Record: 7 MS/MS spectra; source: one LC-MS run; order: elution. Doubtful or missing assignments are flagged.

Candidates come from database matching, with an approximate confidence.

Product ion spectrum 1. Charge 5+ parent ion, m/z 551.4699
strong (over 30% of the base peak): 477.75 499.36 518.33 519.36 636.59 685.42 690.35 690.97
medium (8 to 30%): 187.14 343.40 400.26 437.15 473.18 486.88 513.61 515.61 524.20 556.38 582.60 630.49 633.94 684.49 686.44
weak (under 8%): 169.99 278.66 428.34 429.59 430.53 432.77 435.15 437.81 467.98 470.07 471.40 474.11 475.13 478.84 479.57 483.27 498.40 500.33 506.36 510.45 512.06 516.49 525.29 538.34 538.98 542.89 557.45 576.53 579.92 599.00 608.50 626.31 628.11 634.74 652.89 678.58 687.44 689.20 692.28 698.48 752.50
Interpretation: unassigned
Observed mass: 2752.313 Da

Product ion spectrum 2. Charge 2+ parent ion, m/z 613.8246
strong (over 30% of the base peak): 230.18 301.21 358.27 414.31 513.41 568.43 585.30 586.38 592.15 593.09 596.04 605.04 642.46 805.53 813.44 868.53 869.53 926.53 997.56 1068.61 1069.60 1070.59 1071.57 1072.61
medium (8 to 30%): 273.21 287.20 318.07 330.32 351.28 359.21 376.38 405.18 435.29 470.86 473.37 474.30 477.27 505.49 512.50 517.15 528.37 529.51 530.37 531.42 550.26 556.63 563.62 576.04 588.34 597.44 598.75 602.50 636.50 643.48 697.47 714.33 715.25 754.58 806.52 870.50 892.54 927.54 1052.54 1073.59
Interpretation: (+229.16)-ALVEYSC(+57.02)R
Reliability: almost certain
Theoretical neutral mass: 1225.6328 Da | Precursor error: +1.5 ppm | Explained intensity: 37% | Source protein: MAM domain-containing protein 2 (Mamdc2, Q8CG85) | Observed mass: 1225.635 Da
Ion assignments:
mz,ion
585.30,y4
714.33,y5
813.44,y6
926.53,y7
301.21,b1
414.31,b2
513.41,b3
642.46,b4
805.53,b5
892.54,b6
1052.54,b7
405.18,y3-NH3
273.21,a1
605.04,parent-H2O 2+
586.38,y4 iso1
643.48,b4 iso1
715.25,y5 iso1
806.52,b5 iso1
927.54,y7 iso1

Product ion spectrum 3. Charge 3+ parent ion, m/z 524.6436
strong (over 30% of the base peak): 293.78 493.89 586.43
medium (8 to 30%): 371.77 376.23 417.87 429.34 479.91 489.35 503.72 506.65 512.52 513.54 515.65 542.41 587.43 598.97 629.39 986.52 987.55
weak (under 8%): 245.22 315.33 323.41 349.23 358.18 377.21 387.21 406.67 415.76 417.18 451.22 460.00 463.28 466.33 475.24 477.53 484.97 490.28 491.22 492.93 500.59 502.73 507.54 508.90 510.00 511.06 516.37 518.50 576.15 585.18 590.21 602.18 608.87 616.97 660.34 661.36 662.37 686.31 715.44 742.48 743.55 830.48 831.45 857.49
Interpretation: (+229.16)-HVYLDEPIK(+229.16)
Reliability: highly likely
Theoretical neutral mass: 1570.9125 Da | Precursor error: -2.2 ppm | Explained intensity: 65% | Observed mass: 1570.909 Da
Ion assignments:
mz,ion
376.23,y1
489.35,y2
586.43,y3
293.78,y3 2+
715.44,y4
830.48,y5
415.76,y5 2+
466.33,b2
629.39,b3
742.48,b4
371.77,b4 2+
857.49,b5
429.34,b5 2+
986.52,b6
493.89,b6 2+
542.41,b7 2+
598.97,b8 2+
377.21,y1 iso1
490.28,y2 iso1
587.43,y3 iso1
743.55,b4 iso1
831.45,y5 iso1
987.55,b6 iso1

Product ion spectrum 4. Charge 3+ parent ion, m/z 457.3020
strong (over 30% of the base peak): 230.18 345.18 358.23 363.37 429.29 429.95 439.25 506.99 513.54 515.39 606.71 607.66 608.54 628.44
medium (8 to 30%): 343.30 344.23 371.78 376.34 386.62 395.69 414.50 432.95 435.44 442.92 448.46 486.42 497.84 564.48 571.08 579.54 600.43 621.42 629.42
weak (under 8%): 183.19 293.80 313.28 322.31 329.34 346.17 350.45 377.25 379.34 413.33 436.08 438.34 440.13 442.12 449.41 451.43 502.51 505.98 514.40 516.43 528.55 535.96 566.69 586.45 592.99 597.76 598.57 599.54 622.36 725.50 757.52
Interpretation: (+229.16)-DLGLPIRK(+229.16)
Reliability: about even
Observed mass: 1368.884 Da
Ion assignments:
mz,ion
376.34,y1
371.78,y4 2+
513.54,y7 2+
345.18,b1
515.39,b3
628.44,b4
725.50,b5
363.37,b5 2+
497.84,b7 2+
358.23,y1-H2O
377.25,y1 iso1
516.43,b3 iso1
629.42,b4 iso1

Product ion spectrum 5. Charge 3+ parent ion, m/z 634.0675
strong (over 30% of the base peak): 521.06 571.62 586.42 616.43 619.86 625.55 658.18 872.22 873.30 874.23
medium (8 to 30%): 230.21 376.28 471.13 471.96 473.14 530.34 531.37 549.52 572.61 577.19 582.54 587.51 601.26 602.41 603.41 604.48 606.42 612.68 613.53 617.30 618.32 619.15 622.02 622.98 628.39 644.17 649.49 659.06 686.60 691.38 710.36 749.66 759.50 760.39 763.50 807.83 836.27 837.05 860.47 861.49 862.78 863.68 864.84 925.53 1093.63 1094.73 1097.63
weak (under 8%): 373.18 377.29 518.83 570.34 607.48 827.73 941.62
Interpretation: (+229.16)-GPFVETPK(+229.16)PIK(+229.16)
Reliability: highly likely
Theoretical neutral mass: 1899.1802 Da | Precursor error: +0.2 ppm | Explained intensity: 30% | Source protein: Titin (Ttn, A2ASS6) | Observed mass: 1899.181 Da
Ion assignments:
mz,ion
376.28,y1
586.42,y3
521.06,y5 2+
571.62,y6 2+
807.83,y10 2+
759.50,b5
860.47,b6
658.18,b8 2+
602.41,a4
628.39,parent-H2O 3+
377.29,y1 iso1
760.39,b5 iso1
861.49,b6 iso1

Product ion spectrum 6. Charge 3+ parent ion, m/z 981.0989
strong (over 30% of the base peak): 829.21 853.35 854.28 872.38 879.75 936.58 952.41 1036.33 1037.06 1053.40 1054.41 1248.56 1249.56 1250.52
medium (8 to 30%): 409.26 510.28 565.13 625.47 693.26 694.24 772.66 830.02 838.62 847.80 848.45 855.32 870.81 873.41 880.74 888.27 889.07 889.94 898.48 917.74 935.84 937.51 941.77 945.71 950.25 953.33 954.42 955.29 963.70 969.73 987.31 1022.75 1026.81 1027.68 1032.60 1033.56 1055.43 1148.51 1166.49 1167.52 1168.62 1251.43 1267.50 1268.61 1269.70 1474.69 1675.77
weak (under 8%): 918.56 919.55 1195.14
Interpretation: (+229.16)-DNQDGLC(+57.02)DTPESLTLTVC(+57.02)QC(+57.02)DDR
Reliability: almost certain
Theoretical neutral mass: 2940.2738 Da | Precursor error: +0.3 ppm | Explained intensity: 51% | Source protein: Desmoglein-3 (Dsg3, O35902) | Observed mass: 2940.275 Da
Ion assignments:
mz,ion
565.13,y4
693.26,y5
853.35,y6
952.41,y7
1053.40,y8
1166.49,y9
1267.50,y10
847.80,y14 2+
872.38,b6
1032.60,b7
1248.56,b9
1474.69,b11
888.27,b14 2+
1148.51,y9-H2O
1249.56,y10-H2O
1675.77,y14-H2O
829.21,b13-H2O 2+
1036.33,b17-H2O 2+ or y8-NH3
694.24,y5 iso1
854.28,y6 iso1
873.41,b6 iso1
953.33,y7 iso1
1250.52,y10-H2O iso1
1268.61,y10 iso1

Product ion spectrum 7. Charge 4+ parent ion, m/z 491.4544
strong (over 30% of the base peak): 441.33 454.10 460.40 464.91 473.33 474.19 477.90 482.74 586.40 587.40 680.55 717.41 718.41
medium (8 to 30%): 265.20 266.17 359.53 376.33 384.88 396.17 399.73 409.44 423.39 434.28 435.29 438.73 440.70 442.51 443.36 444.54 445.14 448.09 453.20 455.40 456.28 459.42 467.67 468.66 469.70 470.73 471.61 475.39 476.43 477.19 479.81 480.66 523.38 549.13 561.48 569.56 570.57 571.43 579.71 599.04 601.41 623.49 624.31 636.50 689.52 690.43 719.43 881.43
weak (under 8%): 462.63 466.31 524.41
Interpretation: no peptide assigned
Observed mass: 1961.788 Da

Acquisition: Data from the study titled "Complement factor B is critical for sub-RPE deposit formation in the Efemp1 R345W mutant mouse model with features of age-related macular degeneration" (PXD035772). Taxon: Mus musculus. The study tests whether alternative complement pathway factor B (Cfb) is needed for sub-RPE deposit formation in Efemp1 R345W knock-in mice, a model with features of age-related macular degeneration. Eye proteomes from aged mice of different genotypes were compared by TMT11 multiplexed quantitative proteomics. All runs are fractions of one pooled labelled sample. Digestion protease: trypsin. MS2 spectra: CID, acquired on Orbitrap Fusion Lumos. The fragment scans are low resolution (about ±0.5 m/z).